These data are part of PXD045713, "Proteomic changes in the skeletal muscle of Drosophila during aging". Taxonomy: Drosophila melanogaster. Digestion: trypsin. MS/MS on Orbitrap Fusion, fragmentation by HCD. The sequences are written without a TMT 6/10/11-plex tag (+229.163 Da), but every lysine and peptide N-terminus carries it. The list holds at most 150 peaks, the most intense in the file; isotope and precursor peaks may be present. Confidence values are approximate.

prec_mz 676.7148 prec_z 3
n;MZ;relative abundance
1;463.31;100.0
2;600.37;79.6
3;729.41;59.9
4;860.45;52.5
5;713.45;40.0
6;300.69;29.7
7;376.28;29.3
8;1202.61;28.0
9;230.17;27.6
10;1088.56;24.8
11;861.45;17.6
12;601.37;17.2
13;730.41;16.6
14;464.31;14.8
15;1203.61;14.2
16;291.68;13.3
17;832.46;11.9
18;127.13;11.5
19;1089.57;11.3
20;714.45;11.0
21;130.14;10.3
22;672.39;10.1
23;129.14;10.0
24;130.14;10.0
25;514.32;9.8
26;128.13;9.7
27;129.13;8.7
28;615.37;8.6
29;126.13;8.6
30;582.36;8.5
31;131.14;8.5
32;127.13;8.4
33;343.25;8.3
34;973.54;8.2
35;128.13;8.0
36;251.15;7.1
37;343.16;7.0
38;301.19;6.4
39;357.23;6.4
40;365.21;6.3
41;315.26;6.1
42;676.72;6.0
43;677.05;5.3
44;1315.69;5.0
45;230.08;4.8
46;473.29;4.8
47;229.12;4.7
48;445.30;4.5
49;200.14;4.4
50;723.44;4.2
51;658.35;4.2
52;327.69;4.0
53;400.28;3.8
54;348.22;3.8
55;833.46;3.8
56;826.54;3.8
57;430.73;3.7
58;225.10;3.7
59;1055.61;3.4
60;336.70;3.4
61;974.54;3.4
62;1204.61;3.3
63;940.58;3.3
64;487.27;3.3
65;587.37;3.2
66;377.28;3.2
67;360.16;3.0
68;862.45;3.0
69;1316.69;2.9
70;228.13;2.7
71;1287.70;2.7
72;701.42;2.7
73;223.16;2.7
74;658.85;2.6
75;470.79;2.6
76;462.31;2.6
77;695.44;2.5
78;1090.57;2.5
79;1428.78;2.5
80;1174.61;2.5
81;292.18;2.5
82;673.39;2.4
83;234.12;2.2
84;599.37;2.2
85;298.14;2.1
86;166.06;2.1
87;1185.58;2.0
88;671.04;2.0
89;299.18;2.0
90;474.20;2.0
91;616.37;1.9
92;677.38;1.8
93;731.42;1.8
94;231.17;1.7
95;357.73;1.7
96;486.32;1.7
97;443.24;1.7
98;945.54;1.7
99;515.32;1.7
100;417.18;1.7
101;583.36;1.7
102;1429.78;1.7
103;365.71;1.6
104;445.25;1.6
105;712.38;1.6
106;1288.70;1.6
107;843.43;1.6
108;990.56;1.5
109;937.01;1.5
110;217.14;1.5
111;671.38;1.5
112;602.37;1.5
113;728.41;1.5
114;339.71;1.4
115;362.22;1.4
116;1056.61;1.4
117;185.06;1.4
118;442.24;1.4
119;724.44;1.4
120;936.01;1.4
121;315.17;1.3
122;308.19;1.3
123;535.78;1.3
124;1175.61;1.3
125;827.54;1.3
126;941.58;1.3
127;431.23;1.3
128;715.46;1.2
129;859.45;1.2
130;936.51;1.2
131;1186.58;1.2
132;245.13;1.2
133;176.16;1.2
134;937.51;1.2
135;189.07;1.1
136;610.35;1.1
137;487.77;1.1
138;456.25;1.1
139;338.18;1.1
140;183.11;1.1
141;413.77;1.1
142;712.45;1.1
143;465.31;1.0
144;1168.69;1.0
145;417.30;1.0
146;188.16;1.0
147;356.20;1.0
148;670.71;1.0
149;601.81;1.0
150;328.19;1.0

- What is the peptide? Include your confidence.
  IGNTGGMLDNILHSK - 99%

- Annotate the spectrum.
  376.28 y1, 463.31 y2, 600.37 y3, 300.69 y3++, 713.45 y4, 357.23 y4++, 826.54 y5, 413.77 y5++, 940.58 y6, 470.79 y6++, 1055.61 y7, 1168.69 y8, 343.25 b1, 400.28 b2, 514.32 b3, 615.37 b4, 672.39 b5, 729.41 b6, 860.45 b7, 973.54 b8, 1088.56 b9, 1202.61 b10, 1315.69 b11, 1428.78 b12, 445.30 y2-H2O, 223.16 y2-H2O++, 582.36 y3-H2O, 291.68 y3-H2O++, 695.44 y4-H2O, 348.22 y4-H2O++, 712.38 b6-NH3, 843.43 b7-NH3, 1185.58 b10-NH3, 315.26 a1, 486.32 a3, 587.37 a4, 701.42 a6, 832.46 a7, 945.54 a8, 1174.61 a10, 1287.70 a11, 670.71 precursor-H2O+++, 671.04 precursor-NH3+++, 676.72 precursor+++, 189.07 internal GM, 200.14 internal NI-CO, 217.14 internal ML-CO, 225.10 internal HS, 228.13 internal NI, 229.12 internal LD, 230.08 internal DN, 245.13 internal ML, 251.15 internal LH, 338.18 internal LHS, 343.16 internal LDN, 360.16 internal MLD, 417.18 internal GMLD, 456.25 internal LDNI, 474.20 internal MLDN, 230.17 intact tag, 126.13 reporter, 127.13 reporter, 127.13 reporter, 128.13 reporter, 128.13 reporter, 129.13 reporter, 129.14 reporter, 130.14 reporter, 130.14 reporter, 131.14 reporter, 231.17 intact tag isotope, 292.18 y3-H2O++ isotope, 301.19 y3++ isotope, 357.73 y4++ isotope, 377.28 y1 isotope, 464.31 y2 isotope, 465.31 y2 2nd isotope, 515.32 b3 isotope, 583.36 y3-H2O isotope, 601.37 y3 isotope, 602.37 y3 2nd isotope, 616.37 b4 isotope, 671.38 precursor-NH3+++ isotope, 673.39 b5 isotope, 677.05 precursor+++ isotope, 677.38 precursor+++ 2nd isotope, 714.45 y4 isotope, 715.46 y4 2nd isotope, 730.41 b6 isotope, 731.42 b6 2nd isotope, 827.54 y5 isotope, 833.46 a7 isotope, 861.45 b7 isotope, 862.45 b7 2nd isotope, 941.58 y6 isotope, 974.54 b8 isotope, 1056.61 y7 isotope, 1089.57 b9 isotope, 1090.57 b9 2nd isotope, 1175.61 a10 isotope, 1186.58 b10-NH3 isotope, 1203.61 b10 isotope, 1204.61 b10 2nd isotope, 1288.70 a11 isotope, 1316.69 b11 isotope, 1429.78 b12 isotope

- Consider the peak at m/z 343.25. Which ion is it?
  m/z 343.25 is labelled b1, which refers to the first residue (I), charge 1+.

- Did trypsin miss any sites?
  No.

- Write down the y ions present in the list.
  y1, y2, y3, y4, y5, y6, y7 and y8.